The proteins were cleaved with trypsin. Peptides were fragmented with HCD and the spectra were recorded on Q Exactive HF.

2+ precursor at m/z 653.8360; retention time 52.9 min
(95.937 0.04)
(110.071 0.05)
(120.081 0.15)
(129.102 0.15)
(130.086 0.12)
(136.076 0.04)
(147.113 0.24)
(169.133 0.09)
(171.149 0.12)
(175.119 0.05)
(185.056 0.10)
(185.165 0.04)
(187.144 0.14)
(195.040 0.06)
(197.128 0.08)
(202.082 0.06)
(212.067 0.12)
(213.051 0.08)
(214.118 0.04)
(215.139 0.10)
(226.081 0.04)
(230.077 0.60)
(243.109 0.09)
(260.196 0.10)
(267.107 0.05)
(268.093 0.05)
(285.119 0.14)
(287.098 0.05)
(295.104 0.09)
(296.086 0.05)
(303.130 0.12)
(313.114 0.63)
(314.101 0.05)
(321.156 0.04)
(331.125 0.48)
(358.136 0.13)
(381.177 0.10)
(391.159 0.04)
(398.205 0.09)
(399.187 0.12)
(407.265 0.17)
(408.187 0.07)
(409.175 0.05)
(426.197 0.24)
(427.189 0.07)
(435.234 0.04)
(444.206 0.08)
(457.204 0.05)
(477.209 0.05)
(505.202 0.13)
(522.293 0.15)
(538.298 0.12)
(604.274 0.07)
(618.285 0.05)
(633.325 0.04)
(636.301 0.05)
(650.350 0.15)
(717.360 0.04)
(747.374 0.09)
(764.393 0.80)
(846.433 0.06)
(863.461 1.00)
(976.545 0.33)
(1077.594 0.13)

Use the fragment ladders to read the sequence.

The precursor at m/z 653.8360 with charge 2+ has a neutral mass of 1305.657 Da.

y ladder (C-terminus first), start = water + proton (19.018):
y1 147.113: +128.095 = K
y2 260.196: +113.083 = L/I
y3 407.265: +147.069 = F
y4 522.293: +115.028 = D
y5 650.350: +128.057 = Q
y6 764.393: +114.043 = N
y7 863.461: +99.068 = V
y8 976.545: +113.084 = L/I
y9 1077.594: +101.049 = T
From the end of the y ladder to the whole peptide (MH+): 229.07 = a gap that could be D + N

b ladder from the N-terminus, baseline proton = 1.007:
b2 230.077: +229.070 = a gap that could be D + N
b3 331.125: +101.048 = T
b4 444.206: +113.081 = L/I

That gives <gap 229.070>TLVNQDFLK; these steps do not settle the rest. Read L as L or I.

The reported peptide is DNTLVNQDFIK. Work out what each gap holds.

229.070: DN, 229.070 by calculation
Its calculated mass is 1305.656 Da, and the precursor gives 1305.657.

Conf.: confident
Matched peaks: 120.081 immonium F | 129.102 y1-H2O | 130.086 y1-NH3 | 147.113 y1 | 187.144 internal-TL-CO | 197.128 internal-TL-H2O | 202.082 a2 | 212.067 b2-H2O | 213.051 b2-NH3 | 214.118 internal-VN | 215.139 internal-TL | 230.077 b2 | 243.109 internal-NQ | 260.196 y2 | 303.130 a3 | 313.114 b3-H2O | 314.101 b3-NH3 | 331.125 b3 | 358.136 internal-NQD | 391.159 internal-QDF | 407.265 y3 | 426.197 b4-H2O | 444.206 b4 | 457.204 internal-VNQD | 505.202 internal-NQDF | 522.293 y4 | 633.325 y5-NH3 | 650.350 y5 | 747.374 y6-NH3 | 764.393 y6 | 846.433 y7-NH3 | 863.461 y7 | 976.545 y8 | 1077.594 y9